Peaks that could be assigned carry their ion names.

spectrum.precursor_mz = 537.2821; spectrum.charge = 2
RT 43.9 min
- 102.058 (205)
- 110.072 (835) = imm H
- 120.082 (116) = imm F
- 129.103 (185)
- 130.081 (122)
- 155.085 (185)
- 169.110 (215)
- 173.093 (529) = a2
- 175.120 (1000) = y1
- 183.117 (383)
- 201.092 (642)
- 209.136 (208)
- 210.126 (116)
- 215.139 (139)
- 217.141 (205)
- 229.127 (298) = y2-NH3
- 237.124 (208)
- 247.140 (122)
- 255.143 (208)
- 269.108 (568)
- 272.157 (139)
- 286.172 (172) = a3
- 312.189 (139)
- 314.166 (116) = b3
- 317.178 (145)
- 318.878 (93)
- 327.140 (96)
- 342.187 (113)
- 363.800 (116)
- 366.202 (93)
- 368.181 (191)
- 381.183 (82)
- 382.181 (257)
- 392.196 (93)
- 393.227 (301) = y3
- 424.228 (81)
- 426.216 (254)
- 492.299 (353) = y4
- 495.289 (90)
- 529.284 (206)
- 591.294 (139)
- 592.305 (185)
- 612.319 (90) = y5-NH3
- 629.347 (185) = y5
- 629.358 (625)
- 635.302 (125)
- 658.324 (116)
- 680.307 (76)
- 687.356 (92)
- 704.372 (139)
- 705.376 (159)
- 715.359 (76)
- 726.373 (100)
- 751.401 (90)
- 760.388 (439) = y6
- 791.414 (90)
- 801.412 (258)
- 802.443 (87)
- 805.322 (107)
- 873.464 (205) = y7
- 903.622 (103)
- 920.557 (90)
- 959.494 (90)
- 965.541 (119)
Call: AEIMHVFAR
How sure: 99%
Other possibilities: -
Mods: none | Molecular formula: C48H76N14O12S | Precursor mass error: +0.8 ppm | Share of listed intensity explained: 35% | Bonds covered: 6 of 8 | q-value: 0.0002 | Source protein: Enolase (eno, Q8NRS1) | Species: Corynebacterium glutamicum | Observed mass: 1072.550 Da | Order taken from the database: A1-E2, F7-A8

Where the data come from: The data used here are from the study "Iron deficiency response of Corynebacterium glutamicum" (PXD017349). The sample is from Corynebacterium glutamicum ATCC 13032. Sample conditions: strain: ATCC 13032; genotype: wild type; material: cells; medium: glucose minimal medium; time: late exponential phase; treatment: regular iron; dose: 36 µM iron. Proteins were cut into peptides with trypsin. Acquired on TripleTOF 6600.